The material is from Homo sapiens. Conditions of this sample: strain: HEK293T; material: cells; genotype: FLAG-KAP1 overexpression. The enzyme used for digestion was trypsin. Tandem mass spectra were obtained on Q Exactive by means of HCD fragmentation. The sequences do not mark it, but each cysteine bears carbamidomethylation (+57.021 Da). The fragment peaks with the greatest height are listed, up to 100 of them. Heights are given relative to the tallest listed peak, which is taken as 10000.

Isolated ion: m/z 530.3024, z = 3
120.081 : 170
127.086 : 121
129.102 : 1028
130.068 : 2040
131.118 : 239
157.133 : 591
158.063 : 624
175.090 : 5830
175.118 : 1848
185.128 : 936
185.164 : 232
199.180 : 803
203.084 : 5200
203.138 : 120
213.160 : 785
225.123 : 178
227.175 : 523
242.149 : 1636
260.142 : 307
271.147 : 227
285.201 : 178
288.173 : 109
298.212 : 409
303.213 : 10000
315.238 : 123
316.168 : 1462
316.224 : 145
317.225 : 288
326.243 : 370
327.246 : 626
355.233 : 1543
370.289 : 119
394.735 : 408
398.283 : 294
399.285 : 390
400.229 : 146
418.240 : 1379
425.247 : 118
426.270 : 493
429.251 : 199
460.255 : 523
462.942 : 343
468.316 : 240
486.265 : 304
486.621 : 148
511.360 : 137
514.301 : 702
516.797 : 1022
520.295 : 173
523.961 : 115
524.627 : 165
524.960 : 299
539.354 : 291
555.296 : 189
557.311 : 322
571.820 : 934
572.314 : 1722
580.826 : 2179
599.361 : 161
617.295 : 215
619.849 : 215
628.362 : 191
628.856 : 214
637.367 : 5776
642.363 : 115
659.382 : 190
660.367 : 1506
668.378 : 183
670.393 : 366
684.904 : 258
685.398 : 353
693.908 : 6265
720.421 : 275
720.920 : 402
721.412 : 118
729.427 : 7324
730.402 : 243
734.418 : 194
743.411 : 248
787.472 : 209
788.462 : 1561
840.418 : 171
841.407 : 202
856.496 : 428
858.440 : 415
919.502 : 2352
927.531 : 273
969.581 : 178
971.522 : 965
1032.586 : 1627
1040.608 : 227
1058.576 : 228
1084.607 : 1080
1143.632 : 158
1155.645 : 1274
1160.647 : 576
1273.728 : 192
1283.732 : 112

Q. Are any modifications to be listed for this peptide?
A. Yes, as follows: deamidation on N11.

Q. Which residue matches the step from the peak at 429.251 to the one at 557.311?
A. gap=128.060; residue=glutamine (Q); residue mass=128.059

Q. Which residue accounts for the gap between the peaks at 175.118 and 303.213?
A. For a gap of 128.095, the match is lysine (K), with residue mass 128.095.

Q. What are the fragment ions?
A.
* 175.118 = y1 +R
* 303.213 = y2 +K
* 418.240 = y3 +N(+0.98)
* 660.367 = y5 +EL
* 788.462 = y6 +K
* 394.735 = y6 2+
* 919.502 = y7 +M
* 460.255 = y7 2+
* 1032.586 = y8 +I
* 516.797 = y8 2+
* 1160.647 = y9 +Q
* 580.826 = y9 2+
* 1273.728 = y10 +L
* 637.367 = y10 2+
* 425.247 = y10 3+
* 693.908 = y11 2+ +I
* 462.942 = y11 3+
* 729.427 = y12 2+ +A
* 486.621 = y12 3+
* 203.084 = b2 +MA
* 316.168 = b3 +I
* 429.251 = b4 +L
* 557.311 = b5 +Q
* 670.393 = b6 +I
* 1058.576 = b9 +MKE
* 285.201 = y2-H2O
* 400.229 = y3-H2O
* 514.301 = y4-NH3
* 571.820 = y9-H2O 2+
* 572.314 = y9-NH3 2+
* 628.362 = y10-H2O 2+
* 628.856 = y10-NH3 2+
* 684.904 = y11-H2O 2+
* 685.398 = y11-NH3 2+
* 720.421 = y12-H2O 2+
* 720.920 = y12-NH3 2+
* 175.090 = a2
* 288.173 = a3
* 524.627 = precursor-NH3 3+
* 157.133 = int(AI-CO)
* 185.128 = int(AI)
* 199.180 = int(IL-CO)
* 227.175 = int(IL)
* 242.149 = int(LQ)
* 260.142 = int(MK)
* 298.212 = int(AIL)
* 355.233 = int(ILQ)
* 426.270 = int(AILQ)
* 468.316 = int(ILQI)
* 524.960 = precursor-NH3 3+ isotope

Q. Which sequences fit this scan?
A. MAILQIMKELN(+0.98)KR (99%)